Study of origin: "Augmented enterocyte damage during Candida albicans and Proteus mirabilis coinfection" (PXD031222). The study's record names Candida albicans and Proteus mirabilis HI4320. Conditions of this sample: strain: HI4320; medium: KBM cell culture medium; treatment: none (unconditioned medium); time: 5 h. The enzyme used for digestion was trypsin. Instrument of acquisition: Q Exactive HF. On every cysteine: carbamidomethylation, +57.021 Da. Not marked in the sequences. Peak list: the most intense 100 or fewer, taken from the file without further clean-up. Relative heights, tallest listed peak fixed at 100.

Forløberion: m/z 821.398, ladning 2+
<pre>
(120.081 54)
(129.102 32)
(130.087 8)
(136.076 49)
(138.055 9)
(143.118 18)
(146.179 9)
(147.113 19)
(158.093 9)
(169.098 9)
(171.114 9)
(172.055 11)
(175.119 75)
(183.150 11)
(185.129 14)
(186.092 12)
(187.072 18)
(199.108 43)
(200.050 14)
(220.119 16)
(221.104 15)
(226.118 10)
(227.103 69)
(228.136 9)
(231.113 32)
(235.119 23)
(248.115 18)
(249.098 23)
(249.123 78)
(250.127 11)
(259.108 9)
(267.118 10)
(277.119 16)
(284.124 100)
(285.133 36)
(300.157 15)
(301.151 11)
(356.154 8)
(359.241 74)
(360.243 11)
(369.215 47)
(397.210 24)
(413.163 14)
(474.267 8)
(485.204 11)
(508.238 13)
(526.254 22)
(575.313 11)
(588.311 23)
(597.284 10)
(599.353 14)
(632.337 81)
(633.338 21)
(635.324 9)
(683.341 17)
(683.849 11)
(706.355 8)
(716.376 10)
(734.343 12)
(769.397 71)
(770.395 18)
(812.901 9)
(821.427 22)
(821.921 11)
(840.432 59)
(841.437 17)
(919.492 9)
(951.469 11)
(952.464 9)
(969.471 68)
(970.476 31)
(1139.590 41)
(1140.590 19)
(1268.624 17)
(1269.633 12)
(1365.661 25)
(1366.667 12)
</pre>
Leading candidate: EFPEGIEAHGTDALR (secure, 99%)
Formula: C71H108N20O25 | Bonds covered: 11 of 14 | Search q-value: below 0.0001 | Protein match: Valine--tRNA ligase (valS, B4F2M9) | Residues: 612-626 | Stretches of unproven order: E1-F2, G5-I6, A13-L14
Interpreted peaks:
175.119	y1
359.241	y3
474.267	y4
575.313	y5
632.337	y6
769.397	y7
840.432	y8
969.471	y9
1139.590	y11
1268.624	y12
683.341	y13^2
277.119	b2
734.343	b14^2
158.093	y1-NH3
951.469	y9-H2O
259.108	b2-H2O
485.204	b4-H2O
249.123	a2
143.118	int(GI-CO)
171.114	int(GI)
185.129	int(AL)
187.072	int(EG)
199.108	int(PE-CO)
227.103	int(PE)
284.124	int(PEG)
300.157	int(EGI)
397.210	int(PEGI)
526.254	int(PEGIE)
597.284	int(PEGIEA)
120.081	F immonium
250.127	a2 13C
360.243	y3 13C
633.338	y6 13C
683.849	y13^2 13C
770.395	y7 13C
841.437	y8 13C
970.476	y9 13C
1140.590	y11 13C
1269.633	y12 13C